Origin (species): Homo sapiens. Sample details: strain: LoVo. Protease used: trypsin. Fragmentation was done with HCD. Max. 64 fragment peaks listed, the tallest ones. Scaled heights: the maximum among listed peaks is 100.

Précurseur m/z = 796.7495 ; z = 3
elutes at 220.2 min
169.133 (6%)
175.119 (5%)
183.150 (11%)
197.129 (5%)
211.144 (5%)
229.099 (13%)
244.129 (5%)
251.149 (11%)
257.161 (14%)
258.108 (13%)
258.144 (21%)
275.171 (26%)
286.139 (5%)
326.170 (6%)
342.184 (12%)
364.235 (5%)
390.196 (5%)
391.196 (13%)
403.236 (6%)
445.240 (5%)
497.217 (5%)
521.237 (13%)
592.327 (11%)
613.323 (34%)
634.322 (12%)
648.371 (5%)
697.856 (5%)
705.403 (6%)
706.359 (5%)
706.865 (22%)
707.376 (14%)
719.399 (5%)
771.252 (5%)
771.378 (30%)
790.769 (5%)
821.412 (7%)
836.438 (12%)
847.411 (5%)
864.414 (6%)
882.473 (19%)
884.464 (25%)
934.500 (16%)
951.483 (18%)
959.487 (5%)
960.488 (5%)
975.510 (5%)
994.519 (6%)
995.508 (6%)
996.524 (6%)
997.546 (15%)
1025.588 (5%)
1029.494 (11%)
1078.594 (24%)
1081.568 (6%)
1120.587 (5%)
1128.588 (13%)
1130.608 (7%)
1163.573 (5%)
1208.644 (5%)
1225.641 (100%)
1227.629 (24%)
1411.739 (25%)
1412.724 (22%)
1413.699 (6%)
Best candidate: (+43.01)-TGSGKTAAFIWPMLIHIMDQK (0.99)
Mods: carbamylation on the N-terminus
Chemical formula: C108H170N28O29S2
Calculated mass: 2387.2130 Da
Bonds covered: 12 of 20
From protein: ATP-dependent RNA helicase DDX42 (DDX42, Q86XP3)
Location: 299-319
Protein's organism: Homo sapiens
Neutral mass: 2387.227 Da
Assignments:
* 229.099 = internal PM
* 244.129 = internal TAA
* 251.149 = internal IH
* 257.161 = y2-H2O
* 258.144 = y2-NH3
* 275.171 = y2
* 342.184 = internal PML
* 364.235 = internal LIH
* 390.196 = y3
* 391.196 = internal TAAF
* 497.217 = internal HIMD
* 521.237 = y4
* 592.327 = internal PMLIH
* 613.323 = y10++
* 634.322 = y5
* 697.856 = y11-NH3++
* 706.359 = y11++
* 771.378 = y6
* 836.438 = y13++
* 864.414 = b9
* 884.464 = y7
* 934.500 = b17++
* 959.487 = b10-H2O
* 960.488 = b10-H2O isotope
* 997.546 = y8
* 1128.588 = y9
* 1163.573 = b11
* 1225.641 = y10